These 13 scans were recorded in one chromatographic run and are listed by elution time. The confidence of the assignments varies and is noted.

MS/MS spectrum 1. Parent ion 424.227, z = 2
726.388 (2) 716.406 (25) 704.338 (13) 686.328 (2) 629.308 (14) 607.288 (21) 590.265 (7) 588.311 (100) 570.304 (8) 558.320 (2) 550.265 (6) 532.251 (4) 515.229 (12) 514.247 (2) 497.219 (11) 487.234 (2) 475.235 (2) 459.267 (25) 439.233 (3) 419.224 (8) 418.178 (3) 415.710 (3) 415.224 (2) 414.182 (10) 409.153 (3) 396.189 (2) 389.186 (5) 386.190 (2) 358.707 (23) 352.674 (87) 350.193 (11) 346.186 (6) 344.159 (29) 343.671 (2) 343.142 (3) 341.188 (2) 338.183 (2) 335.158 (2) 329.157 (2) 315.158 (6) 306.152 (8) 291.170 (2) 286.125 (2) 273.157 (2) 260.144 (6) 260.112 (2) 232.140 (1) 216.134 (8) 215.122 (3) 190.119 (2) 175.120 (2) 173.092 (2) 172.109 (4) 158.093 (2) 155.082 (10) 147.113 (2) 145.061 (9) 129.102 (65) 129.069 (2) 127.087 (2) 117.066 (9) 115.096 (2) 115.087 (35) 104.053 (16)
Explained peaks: 104.053 imm M | 158.093 y1-NH3 | 175.120 y1 | 232.140 y2 | 260.144 b2 | 329.157 y3-NH3 | 346.186 y3 | 350.193 y6-NH3(2+) | 358.707 y6(2+) | 389.186 b3 | 415.224 parent-H2O(2+) | 415.710 parent-NH3(2+) | 459.267 y4 | 570.304 y5-H2O | 588.311 y5 | 716.406 y6
Putative IDs:
1. MKELNGR - near certain, 99%
Modifications: none | Molecular formula: C34H62N12O11S | Calculated monoisotopic mass: 846.4382 Da | Bonds covered: 6 of 6 | Protein match: Phosphomevalonate dehydratase small subunit (MMP0902, Q6LYT5) | Residues: 1-7 | Organism: Methanococcus maripaludis

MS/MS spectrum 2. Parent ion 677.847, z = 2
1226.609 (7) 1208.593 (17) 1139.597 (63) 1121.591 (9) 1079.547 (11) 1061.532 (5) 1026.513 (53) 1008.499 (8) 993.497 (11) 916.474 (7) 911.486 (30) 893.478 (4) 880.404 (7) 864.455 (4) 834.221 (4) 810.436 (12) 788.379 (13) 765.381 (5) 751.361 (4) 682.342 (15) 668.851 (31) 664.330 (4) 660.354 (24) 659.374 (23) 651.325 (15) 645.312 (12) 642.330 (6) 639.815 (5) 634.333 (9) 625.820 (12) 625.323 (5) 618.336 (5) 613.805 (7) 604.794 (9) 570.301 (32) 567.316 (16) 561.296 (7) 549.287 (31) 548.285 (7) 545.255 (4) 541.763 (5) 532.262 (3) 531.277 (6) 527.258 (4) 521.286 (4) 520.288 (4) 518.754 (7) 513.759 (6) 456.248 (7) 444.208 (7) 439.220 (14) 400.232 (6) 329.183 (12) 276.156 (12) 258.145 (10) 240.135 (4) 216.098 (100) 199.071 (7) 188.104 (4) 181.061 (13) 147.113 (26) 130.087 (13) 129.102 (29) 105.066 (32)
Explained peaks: 129.102 y1-H2O | 130.087 y1-NH3 | 147.113 y1 | 188.104 a2 | 199.071 b2-NH3 | 216.098 b2 | 258.145 y2-H2O | 276.156 y2 | 329.183 b3 | 439.220 y3 | 444.208 b4 | 456.248 y7(2+) | 513.759 y8(2+) | 545.255 b5 | 561.296 y9-H2O(2+) | 567.316 y4 | 570.301 y9(2+) | 604.794 b10(2+) | 625.323 y10-H2O(2+) | 625.820 y10-NH3(2+) | 634.333 y10(2+) | 664.330 y5-H2O | 682.342 y5 | 788.379 b7 | 810.436 y6 | 893.478 y7-H2O | 911.486 y7 | 916.474 b8 | 1008.499 y8-H2O | 1026.513 y8 | 1061.532 b9-H2O | 1079.547 b9 | 1121.591 y9-H2O | 1139.597 y9 | 1208.593 b10
Putative IDs:
1. SQLDTKDKYEK - near certain, 99%
Modifications: none | Molecular formula: C58H95N15O22 | Calculated monoisotopic mass: 1353.6776 Da | Bonds covered: 10 of 10 | Protein match: Archaeal Rqc2 homolog aRqcH (rqcH, Q6LYG3) | Residues: 319-329 | Organism: Methanococcus maripaludis

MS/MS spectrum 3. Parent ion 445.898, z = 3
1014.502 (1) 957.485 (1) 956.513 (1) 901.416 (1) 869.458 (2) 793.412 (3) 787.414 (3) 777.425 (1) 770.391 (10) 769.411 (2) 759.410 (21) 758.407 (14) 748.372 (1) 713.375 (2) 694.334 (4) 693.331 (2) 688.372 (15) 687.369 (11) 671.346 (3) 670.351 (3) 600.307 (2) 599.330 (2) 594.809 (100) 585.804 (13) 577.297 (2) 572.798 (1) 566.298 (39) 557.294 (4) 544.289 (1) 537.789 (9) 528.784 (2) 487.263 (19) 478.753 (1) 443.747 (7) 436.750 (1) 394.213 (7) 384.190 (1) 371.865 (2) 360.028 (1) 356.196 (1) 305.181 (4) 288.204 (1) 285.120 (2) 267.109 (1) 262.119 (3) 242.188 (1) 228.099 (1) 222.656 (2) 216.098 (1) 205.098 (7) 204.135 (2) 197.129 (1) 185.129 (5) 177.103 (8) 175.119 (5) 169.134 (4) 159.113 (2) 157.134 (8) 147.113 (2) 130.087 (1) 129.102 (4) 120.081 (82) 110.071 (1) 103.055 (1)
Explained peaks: 120.081 imm F | 175.119 y1 | 177.103 a2 | 205.098 b2 | 216.098 internal GGT | 222.656 y3(2+) | 262.119 b3 | 288.204 y2 | 394.213 y7(2+) | 443.747 y8(2+) | 478.753 y9-NH3(2+) | 487.263 y9(2+) | 528.784 y10-H2O(2+) | 537.789 y10(2+) | 557.294 y11-H2O(2+) | 566.298 y11(2+) | 585.804 y12-H2O(2+) | 594.809 y12(2+) | 599.330 y5-NH3 | 713.375 y6-NH3 | 769.411 y7-H2O | 770.391 y7-NH3 | 787.414 y7 | 869.458 y8-NH3
Putative IDs:
1. FGGTSVGNGDRIR - near certain, 99%
Modifications: none | Molecular formula: C55H90N20O19 | Calculated monoisotopic mass: 1334.6691 Da | Bonds covered: 9 of 12 | Protein match: Aspartokinase (lysC, Q6LYH4) | Residues: 7-19 | Organism: Methanococcus maripaludis

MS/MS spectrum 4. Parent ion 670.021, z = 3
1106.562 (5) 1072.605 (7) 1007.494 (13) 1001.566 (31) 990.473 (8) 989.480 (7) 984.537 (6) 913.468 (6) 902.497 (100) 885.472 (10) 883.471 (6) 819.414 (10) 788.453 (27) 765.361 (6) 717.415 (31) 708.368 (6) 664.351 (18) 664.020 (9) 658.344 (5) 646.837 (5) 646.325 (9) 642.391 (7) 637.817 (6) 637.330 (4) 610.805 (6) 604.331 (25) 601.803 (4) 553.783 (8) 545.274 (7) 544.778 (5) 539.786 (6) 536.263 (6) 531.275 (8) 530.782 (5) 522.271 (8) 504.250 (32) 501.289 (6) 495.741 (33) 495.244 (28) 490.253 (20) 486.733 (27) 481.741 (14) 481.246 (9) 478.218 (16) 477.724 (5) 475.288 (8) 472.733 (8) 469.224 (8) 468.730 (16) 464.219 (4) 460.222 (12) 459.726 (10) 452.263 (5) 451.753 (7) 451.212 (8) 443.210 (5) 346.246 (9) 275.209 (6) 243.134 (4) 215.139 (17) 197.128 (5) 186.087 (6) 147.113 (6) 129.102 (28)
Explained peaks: 129.102 y1-H2O | 147.113 y1 | 186.087 internal NA | 215.139 a2 | 243.134 b2 | 275.209 y2 | 346.246 y3 | 451.753 y8(2+) | 459.726 b8-H2O(2+) | 460.222 b8-NH3(2+) | 468.730 b8(2+) | 475.288 y4 | 495.244 b9-H2O(2+) | 495.741 b9-NH3(2+) | 501.289 y9(2+) | 504.250 b9(2+) | 544.778 b10-H2O(2+) | 545.274 b10-NH3(2+) | 553.783 b10(2+) | 601.803 b11-H2O(2+) | 604.331 y5 | 610.805 b11(2+) | 637.817 b12-NH3(2+) | 646.325 b12(2+) | 664.020 parent-H2O(3+) | 664.351 parent-NH3(3+) | 708.368 b6 | 717.415 y6 | 788.453 y7 | 819.414 y15(2+) | 883.471 y16(2+) | 885.472 y8-NH3 | 902.497 y8 | 984.537 y9-NH3 | 989.480 b9-H2O | 990.473 b9-NH3 | 1001.566 y9 | 1007.494 b9 | 1072.605 y10 | 1106.562 b10
Putative IDs:
1. EIKHAENNAVNAIEEAKK - near certain, 99%
Modifications: none | Molecular formula: C85H142N26O30 | Calculated monoisotopic mass: 2007.0385 Da | Bonds covered: 13 of 17 | Protein match: A1A0 ATPase, subunit H (atpH, Q6LYF3) | Residues: 9-26 | Organism: Methanococcus maripaludis

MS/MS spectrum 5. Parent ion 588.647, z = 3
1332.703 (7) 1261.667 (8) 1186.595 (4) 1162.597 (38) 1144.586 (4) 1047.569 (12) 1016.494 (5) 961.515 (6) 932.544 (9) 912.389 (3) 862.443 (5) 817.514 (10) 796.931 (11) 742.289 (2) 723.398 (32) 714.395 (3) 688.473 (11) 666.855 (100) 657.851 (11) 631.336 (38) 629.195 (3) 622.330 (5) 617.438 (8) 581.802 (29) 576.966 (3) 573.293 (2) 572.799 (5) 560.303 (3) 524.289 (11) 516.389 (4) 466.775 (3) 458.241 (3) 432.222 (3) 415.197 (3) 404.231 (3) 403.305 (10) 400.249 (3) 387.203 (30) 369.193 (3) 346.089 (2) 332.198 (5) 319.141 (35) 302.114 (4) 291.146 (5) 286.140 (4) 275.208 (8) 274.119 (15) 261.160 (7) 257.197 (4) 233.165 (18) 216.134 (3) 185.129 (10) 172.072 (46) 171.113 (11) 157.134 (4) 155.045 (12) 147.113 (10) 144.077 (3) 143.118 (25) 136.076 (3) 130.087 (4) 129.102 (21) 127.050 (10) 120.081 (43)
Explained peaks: 120.081 imm F | 129.102 y1-H2O | 130.087 y1-NH3 | 143.118 internal AV-CO | 144.077 a2 | 147.113 y1 | 155.045 b2-NH3 | 157.134 internal IA-CO | 171.113 internal AV | 172.072 b2 | 185.129 internal IA | 233.165 internal FI-CO | 257.197 y2-H2O | 261.160 internal FI | 275.208 y2 | 286.140 internal AVD | 291.146 a3 | 302.114 b3-NH3 | 319.141 b3 | 332.198 internal FIA | 346.089 internal DDD | 403.305 y3 | 404.231 a4 | 415.197 b4-NH3 | 432.222 b4 | 466.775 y8(2+) | 516.389 y4 | 524.289 y9(2+) | 572.799 y10-H2O(2+) | 573.293 y10-NH3(2+) | 581.802 y10(2+) | 617.438 y5 | 622.330 y11-H2O(2+) | 631.336 y11(2+) | 657.851 y12-H2O(2+) | 666.855 y12(2+) | 688.473 y6 | 714.395 y13-H2O(2+) | 723.398 y13(2+) | 796.931 y14(2+) | 817.514 y7 | 932.544 y8 | 1047.569 y9 | 1144.586 y10-H2O | 1162.597 y10 | 1261.667 y11 | 1332.703 y12
Putative IDs:
1. GNFIAVDDDEATIKKK - near certain, 99%
Modifications: none | Molecular formula: C77H126N20O27 | Calculated monoisotopic mass: 1762.9101 Da | Bonds covered: 14 of 15 | Protein match: Tyrosine--tRNA ligase (tyrS, Q6M0K7) | Residues: 222-237 | Organism: Methanococcus maripaludis

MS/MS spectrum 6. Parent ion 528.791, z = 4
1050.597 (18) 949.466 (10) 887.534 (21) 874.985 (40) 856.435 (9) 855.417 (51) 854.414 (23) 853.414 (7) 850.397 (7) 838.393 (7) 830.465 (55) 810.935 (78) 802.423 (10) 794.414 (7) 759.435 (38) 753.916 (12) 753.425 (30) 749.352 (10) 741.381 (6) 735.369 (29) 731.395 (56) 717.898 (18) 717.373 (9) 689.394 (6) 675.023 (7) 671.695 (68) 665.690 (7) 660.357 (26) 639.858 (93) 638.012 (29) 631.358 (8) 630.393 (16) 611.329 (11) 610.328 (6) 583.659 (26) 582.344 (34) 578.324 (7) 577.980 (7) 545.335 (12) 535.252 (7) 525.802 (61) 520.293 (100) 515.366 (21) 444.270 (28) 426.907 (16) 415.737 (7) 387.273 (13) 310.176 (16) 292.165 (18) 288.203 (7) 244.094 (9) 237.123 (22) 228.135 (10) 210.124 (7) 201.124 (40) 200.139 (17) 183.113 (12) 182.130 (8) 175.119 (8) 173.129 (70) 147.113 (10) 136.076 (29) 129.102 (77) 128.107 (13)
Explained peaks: 136.076 imm Y | 173.129 a2 | 175.119 y1 | 183.113 b2-H2O | 201.124 b2 | 228.135 internal AGV | 244.094 internal DAG | 288.203 y2 | 292.165 internal YK | 387.273 y3 | 426.907 y10(3+) | 444.270 y7(2+) | 515.366 y4 | 525.802 y8(2+) | 582.344 y9(2+) | 583.659 y15(3+) | 630.393 y5 | 638.012 y16(3+) | 639.858 y10(2+) | 671.695 y17(3+) | 689.394 y11(2+) | 717.898 y12(2+) | 735.369 b7 | 753.425 y13(2+) | 759.435 y6 | 802.423 y14-NH3(2+) | 810.935 y14(2+) | 874.985 y15(2+) | 887.534 y7 | 949.466 b9 | 1050.597 y8
Putative IDs:
1. VTYKDAGVDIYKEDKVIR - near certain, 99%
Modifications: none | Molecular formula: C95H154N24O30 | Calculated monoisotopic mass: 2111.1263 Da | Bonds covered: 17 of 17 | Protein match: Phosphoribosylformylglycinamidine cyclo-ligase (purM, Q6LXU3) | Residues: 2-19 | Organism: Methanococcus maripaludis

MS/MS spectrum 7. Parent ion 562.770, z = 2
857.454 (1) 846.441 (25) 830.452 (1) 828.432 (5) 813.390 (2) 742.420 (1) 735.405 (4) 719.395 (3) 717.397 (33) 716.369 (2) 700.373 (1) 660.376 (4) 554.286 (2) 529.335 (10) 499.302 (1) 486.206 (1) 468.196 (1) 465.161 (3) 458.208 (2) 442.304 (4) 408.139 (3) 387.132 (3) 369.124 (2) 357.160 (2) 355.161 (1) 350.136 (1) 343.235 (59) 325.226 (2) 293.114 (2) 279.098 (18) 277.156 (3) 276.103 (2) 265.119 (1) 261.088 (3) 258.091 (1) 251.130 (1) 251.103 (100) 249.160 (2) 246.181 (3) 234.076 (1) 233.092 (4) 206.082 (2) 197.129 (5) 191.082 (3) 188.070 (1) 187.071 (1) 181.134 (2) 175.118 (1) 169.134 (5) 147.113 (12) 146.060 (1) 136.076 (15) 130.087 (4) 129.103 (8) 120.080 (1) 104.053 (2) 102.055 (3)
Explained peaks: 102.055 imm E | 104.053 imm M | 129.103 y1-H2O | 130.087 y1-NH3 | 136.076 imm Y | 147.113 y1 | 169.134 internal VP-CO | 187.071 internal EG | 197.129 internal VP | 246.181 y2 | 251.103 a2 | 258.091 internal GMS-H2O | 261.088 b2-H2O | 265.119 internal YE-CO | 276.103 internal GMS | 279.098 b2 | 293.114 internal YE | 325.226 y3-H2O | 343.235 y3 | 350.136 internal YEG | 408.139 b3 | 442.304 y4 | 465.161 b4 | 529.335 y5 | 660.376 y6 | 700.373 y7-NH3 | 717.397 y7 | 828.432 y8-H2O | 846.441 y8
Putative IDs:
1. DYEGMSVPVK - near certain, 99%
Modifications: none | Molecular formula: C49H77N11O17S | Calculated monoisotopic mass: 1123.5220 Da | Bonds covered: 8 of 9 | Protein match: Large ribosomal subunit protein uL11 (rpl11, P62445) | Residues: 45-54 | Organism: Methanococcus maripaludis

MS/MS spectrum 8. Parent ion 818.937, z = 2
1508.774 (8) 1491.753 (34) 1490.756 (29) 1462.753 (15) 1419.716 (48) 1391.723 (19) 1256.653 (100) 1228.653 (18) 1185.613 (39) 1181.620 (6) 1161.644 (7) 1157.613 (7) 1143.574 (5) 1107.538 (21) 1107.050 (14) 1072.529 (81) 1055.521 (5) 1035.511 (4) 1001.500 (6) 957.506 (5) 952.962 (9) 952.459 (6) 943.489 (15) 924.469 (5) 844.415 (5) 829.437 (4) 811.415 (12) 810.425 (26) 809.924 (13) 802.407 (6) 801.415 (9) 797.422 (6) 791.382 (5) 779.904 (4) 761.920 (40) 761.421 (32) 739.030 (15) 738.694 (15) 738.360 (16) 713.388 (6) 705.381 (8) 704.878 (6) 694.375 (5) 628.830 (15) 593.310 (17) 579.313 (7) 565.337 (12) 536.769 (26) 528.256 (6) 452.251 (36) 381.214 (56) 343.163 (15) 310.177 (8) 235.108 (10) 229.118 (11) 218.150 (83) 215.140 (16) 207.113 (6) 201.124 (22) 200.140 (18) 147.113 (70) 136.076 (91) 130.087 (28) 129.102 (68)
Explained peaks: 129.102 y1-H2O | 130.087 y1-NH3 | 136.076 imm Y | 147.113 y1 | 200.140 y2-H2O | 201.124 a2 | 207.113 internal AY-CO | 215.140 internal LT | 218.150 y2 | 229.118 b2 | 235.108 internal AY | 343.163 b3 | 381.214 y3 | 452.251 y4 | 528.256 b9-NH3(2+) | 536.769 b9(2+) | 565.337 y5 | 593.310 b10(2+) | 628.830 b11(2+) | 694.375 y6 | 704.878 y12(2+) | 705.381 y12(2+) isotope | 761.421 y13(2+) | 761.920 y13(2+) isotope | 797.422 b7-NH3 | 809.924 parent-H2O(2+) | 810.425 parent-NH3(2+) | 924.469 y8 | 943.489 b8 | 1072.529 b9 | 1157.613 a10 | 1181.620 y10 | 1185.613 b10 | 1228.653 a11 | 1256.653 b11 | 1391.723 y12-NH3 | 1419.716 b12 | 1462.753 a13 | 1490.756 b13 | 1491.753 b13 isotope
Putative IDs:
1. DLNLTRTEEIAYAK - near certain, 99%
Modifications: none | Molecular formula: C71H117N19O25 | Calculated monoisotopic mass: 1635.8468 Da | Bonds covered: 11 of 13 | Protein match: Argininosuccinate synthase (argG, P61527) | Residues: 147-160 | Organism: Methanococcus maripaludis

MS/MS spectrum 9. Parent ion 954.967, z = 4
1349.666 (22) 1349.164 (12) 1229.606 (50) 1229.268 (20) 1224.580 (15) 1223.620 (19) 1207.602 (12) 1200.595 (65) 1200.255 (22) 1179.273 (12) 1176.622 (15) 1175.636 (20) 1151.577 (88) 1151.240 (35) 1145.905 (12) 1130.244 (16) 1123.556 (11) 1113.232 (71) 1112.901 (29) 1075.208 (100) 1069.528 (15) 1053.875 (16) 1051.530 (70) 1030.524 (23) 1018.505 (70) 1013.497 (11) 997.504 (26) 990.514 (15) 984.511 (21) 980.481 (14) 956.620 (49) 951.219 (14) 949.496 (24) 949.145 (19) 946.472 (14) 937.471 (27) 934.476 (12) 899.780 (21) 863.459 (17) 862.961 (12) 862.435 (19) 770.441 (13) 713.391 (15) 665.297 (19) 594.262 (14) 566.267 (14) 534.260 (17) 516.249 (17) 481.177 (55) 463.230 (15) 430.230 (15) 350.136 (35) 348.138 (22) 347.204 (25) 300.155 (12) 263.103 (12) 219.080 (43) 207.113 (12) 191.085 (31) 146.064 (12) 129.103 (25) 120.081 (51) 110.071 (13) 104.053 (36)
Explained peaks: 104.053 imm M | 110.071 imm H | 120.081 imm F | 191.085 a2 | 219.080 b2 | 263.103 internal FD | 300.155 internal DLA | 347.204 y3 | 348.138 b3-H2O | 350.136 internal SFD | 481.177 b4 | 516.249 y5-NH3 | 566.267 a5 | 594.262 b5 | 665.297 b6 | 713.391 y13(2+) | 862.435 y8 | 862.961 y16(2+) | 863.459 y16(2+) isotope | 899.780 y25(3+) | 937.471 y26(3+) | 980.481 y27(3+) | 984.511 y18(2+) | 990.514 y9 | 1018.505 y28(3+) | 1051.530 y29(3+) | 1075.208 y30(3+) | 1112.901 y31(3+) | 1113.232 y31(3+) isotope | 1123.556 y20(2+) | 1151.240 y32(3+) | 1151.577 y32(3+) isotope | 1175.636 y11 | 1200.255 y33(3+) | 1200.595 y33(3+) isotope | 1223.620 y22(2+) | 1229.268 y34(3+) | 1229.606 y34(3+) isotope | 1349.164 y25(2+) | 1349.666 y25(2+) isotope
Putative IDs:
1. MSFDLAVNELGGHSLMM[+15.9949]NEGEIHLGKKESIADTAR - toss-up, 55%
2. MSFDLAVNELGGHSLM[+15.9949]MNEGEIHLGKKESIADTAR - toss-up, 40%
The site of the modification is ambiguous.
Protein match: Ornithine carbamoyltransferase (argF, Q6LZS1) | Residues: 52-86 | Organism: Methanococcus maripaludis

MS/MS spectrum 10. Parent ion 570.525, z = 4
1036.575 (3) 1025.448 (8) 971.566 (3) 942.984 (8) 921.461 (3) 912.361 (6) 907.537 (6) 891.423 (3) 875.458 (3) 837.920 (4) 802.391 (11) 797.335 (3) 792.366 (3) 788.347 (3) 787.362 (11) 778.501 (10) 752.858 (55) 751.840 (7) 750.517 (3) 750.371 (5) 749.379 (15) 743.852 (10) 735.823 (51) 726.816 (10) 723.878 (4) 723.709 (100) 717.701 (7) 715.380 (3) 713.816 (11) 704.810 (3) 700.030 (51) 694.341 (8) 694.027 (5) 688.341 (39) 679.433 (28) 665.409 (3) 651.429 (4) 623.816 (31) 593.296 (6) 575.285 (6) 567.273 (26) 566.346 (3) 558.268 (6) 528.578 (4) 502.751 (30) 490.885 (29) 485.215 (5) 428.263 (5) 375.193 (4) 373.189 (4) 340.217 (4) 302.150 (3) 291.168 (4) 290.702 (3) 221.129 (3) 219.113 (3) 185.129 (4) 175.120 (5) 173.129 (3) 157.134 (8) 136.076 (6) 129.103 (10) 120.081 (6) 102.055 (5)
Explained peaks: 102.055 imm E | 120.081 imm F | 129.103 y1-H2O | 136.076 imm Y | 291.168 y3 | 575.285 b5-H2O | 593.296 b5 | 751.840 y13(2+) | 787.362 y14(2+) | 797.335 y7 | 912.361 y8 | 1025.448 y9
Putative IDs:
1. DKTFTIADYAKLDFDEDSGK - very likely, 90%
Modifications: none | Molecular formula: C101H151N23O37 | Calculated monoisotopic mass: 2278.0641 Da | Bonds covered: 7 of 19 | Protein match: S-layer protein (slp, Q6M088) | Residues: 428-447 | Organism: Methanococcus maripaludis

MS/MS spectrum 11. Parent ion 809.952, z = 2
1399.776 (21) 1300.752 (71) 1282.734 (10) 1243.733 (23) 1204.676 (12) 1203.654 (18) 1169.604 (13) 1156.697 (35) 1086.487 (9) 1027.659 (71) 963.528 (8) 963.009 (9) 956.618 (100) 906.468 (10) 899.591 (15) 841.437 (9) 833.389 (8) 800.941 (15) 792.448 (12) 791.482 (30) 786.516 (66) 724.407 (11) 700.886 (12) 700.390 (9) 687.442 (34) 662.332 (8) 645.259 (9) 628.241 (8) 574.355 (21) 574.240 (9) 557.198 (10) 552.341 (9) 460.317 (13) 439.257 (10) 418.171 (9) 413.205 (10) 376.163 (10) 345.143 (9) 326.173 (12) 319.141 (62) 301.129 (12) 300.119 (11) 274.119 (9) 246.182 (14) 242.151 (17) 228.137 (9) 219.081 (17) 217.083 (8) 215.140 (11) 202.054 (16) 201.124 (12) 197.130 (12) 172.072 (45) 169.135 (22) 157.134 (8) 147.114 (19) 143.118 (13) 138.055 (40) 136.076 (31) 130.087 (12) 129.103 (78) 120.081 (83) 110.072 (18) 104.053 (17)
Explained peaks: 120.081 imm F | 129.103 y1-H2O | 130.087 y1-NH3 | 147.114 y1 | 172.072 b2 | 197.130 internal TL-H2O | 215.140 internal TL | 217.083 internal SE | 228.137 internal LN | 242.151 internal AGI | 246.182 y2 | 301.129 b3-H2O | 319.141 b3 | 345.143 internal GSEA | 376.163 b4 | 460.317 y4 | 574.355 y5 | 645.259 b7-H2O | 687.442 y6 | 724.407 y14(2+) | 786.516 y7 | 800.941 parent-H2O(2+) | 833.389 b9 | 899.591 y8 | 956.618 y9 | 1027.659 y10 | 1156.697 y11 | 1243.733 y12 | 1282.734 y13-H2O | 1300.752 y13
Putative IDs:
1. NGFGSEAGIVLNTLVK - near certain, 99%
Modifications: none | Molecular formula: C72H119N19O23 | Calculated monoisotopic mass: 1617.8726 Da | Bonds covered: 13 of 15 | Protein match: DNA-directed RNA polymerase subunit Rpo1N (rpoA1, Q6LXI8) | Residues: 610-625 | Organism: Methanococcus maripaludis

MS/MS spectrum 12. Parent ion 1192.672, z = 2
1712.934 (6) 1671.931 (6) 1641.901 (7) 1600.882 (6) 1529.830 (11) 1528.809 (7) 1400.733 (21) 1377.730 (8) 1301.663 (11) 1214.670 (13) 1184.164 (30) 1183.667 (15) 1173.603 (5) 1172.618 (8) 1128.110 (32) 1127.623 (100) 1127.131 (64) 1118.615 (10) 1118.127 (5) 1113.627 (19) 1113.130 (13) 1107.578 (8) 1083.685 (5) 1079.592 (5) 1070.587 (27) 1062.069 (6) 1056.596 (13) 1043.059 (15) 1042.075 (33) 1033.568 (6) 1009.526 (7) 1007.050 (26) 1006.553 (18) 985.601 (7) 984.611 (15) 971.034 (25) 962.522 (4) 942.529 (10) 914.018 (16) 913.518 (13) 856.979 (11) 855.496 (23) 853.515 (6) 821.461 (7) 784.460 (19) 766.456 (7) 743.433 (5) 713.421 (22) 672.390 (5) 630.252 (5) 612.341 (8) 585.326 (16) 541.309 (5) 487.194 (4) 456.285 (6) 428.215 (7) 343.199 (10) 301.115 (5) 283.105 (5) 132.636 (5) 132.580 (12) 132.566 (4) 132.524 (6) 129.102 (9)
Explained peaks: 343.199 b3 | 456.285 b4 | 585.326 b5 | 672.390 y7 | 713.421 b6 | 743.433 y8 | 766.456 b7-H2O | 784.460 b7 | 821.461 b15(2+) | 855.496 b8 | 856.979 b16(2+) | 913.518 b17(2+) | 914.018 b17(2+) isotope | 942.529 b9 | 962.522 b18-NH3(2+) | 971.034 b18(2+) | 984.611 y10 | 1006.553 b19(2+) | 1007.050 b19(2+) isotope | 1033.568 b20-NH3(2+) | 1042.075 b20(2+) | 1062.069 b21-NH3(2+) | 1070.587 b21(2+) | 1083.685 y11 | 1118.127 b22-H2O(2+) | 1118.615 b22-NH3(2+) | 1127.131 b22(2+) | 1127.623 b22(2+) isotope | 1172.618 b11 | 1183.667 parent-H2O(2+) | 1184.164 parent-NH3(2+) | 1301.663 b12 | 1400.733 b13 | 1600.882 y16 | 1641.901 b15 | 1671.931 y17 | 1712.934 b16
Putative IDs:
1. KVDLEKAASTEEVKLALDAAGLL - near certain, 99%
Modifications: none | Molecular formula: C105H182N26O36 | Calculated monoisotopic mass: 2383.3210 Da | Bonds covered: 18 of 22 | Protein match: Large ribosomal subunit protein eL14 (rpl14e, Q6LZK2) | Residues: 55-77 | Organism: Methanococcus maripaludis
Probable second peptide in the scan: EGNFGAAFGNVDENM[+15.9949]LEGFALYGTPEEVVEKVK, charge 3, m/z 1192.90; its peaks: 301.115 b3 | 1056.596 y9 | 1214.670 y11 | 1377.730 y12

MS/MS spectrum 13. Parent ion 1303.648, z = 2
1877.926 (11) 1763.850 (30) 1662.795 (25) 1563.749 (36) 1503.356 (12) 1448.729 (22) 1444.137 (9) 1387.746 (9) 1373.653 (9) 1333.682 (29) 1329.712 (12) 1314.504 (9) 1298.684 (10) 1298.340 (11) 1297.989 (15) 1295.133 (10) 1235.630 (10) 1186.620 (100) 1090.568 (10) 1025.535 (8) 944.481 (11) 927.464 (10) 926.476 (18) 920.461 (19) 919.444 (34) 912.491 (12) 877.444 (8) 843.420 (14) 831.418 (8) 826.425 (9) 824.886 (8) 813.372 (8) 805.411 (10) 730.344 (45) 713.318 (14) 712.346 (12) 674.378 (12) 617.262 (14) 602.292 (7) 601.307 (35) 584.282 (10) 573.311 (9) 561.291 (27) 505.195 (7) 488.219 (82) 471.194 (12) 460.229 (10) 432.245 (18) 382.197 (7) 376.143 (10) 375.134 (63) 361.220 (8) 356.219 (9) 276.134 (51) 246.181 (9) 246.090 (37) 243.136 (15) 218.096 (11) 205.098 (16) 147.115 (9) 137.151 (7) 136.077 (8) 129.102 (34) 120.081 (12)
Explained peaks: 120.081 imm F | 129.102 y1-H2O | 147.115 y1 | 218.096 a2 | 243.136 internal EL | 246.090 b2 | 246.181 y2 | 356.219 internal ELI | 375.134 b3 | 432.245 y4 | 471.194 b4-NH3 | 488.219 b4 | 561.291 y5 | 573.311 a5 | 584.282 b5-NH3 | 601.307 b5 | 674.378 y6 | 712.346 b6-H2O | 713.318 b6-NH3 | 730.344 b6 | 805.411 y7 | 843.420 b7 | 919.444 y8 | 926.476 b8-H2O | 927.464 b8-NH3 | 944.481 b8 | 1025.535 b9-H2O | 1186.620 y11 | 1295.133 parent-NH3(2+) | 1333.682 y12 | 1448.729 y13 | 1563.749 y14 | 1662.795 y15 | 1763.850 y16
Putative IDs:
1. NMELIELTVDDFPGINMIEGEVK - near certain, 99%
Modifications: none | Molecular formula: C114H184N26O39S2 | Calculated monoisotopic mass: 2605.2655 Da | Bonds covered: 18 of 22 | Protein match: Putative proliferating-cell nucleolar antigen (MMP1126, Q6LY65) | Residues: 248-270 | Organism: Methanococcus maripaludis

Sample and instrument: Species listed for the study: Nitratidesulfovibrio vulgaris str. Hildenborough and Methanococcus maripaludis S2. Experimental condition: treatment: monoculture; material: whole cells; medium: CCMA medium, anaerobic, 37 °C; time: stationary phase. Digestion enzyme: trypsin. Instrument used: Orbitrap Exploris 480. Fragmentation used: HCD.